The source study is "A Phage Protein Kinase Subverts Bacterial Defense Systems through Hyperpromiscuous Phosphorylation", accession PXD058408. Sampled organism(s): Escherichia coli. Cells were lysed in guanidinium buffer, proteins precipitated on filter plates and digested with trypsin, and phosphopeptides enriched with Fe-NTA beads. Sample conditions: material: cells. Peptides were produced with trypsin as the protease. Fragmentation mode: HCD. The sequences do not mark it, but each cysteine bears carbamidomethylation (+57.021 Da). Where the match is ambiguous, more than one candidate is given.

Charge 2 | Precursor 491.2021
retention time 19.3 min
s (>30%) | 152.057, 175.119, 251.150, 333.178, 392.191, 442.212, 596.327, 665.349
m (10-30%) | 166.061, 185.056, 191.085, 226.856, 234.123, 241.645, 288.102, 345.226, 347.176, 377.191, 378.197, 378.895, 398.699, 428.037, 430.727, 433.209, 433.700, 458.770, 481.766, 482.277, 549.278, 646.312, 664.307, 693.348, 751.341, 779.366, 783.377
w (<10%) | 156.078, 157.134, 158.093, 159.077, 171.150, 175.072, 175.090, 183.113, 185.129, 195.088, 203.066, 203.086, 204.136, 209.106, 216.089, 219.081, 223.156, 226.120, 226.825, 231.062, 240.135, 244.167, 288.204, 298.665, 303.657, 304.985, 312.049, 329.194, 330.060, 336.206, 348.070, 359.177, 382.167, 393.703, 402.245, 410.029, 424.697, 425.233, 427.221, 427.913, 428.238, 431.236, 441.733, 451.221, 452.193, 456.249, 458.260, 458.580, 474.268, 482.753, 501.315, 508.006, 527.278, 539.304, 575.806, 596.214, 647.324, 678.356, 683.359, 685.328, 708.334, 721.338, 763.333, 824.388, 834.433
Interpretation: DDSDGYGPR (prob. 90%)
Chemical formula: C39H56N12O18; Matched intensity: 9%; Stretches of unproven order: G5-Y6, G7-P8
Fragment annotation:
- 158.093: y1-NH3
- 175.119: y1
- 203.066: a2
- 231.062: b2
- 329.194: y3
- 549.278: y5
- 664.307: y6
- 751.341: y7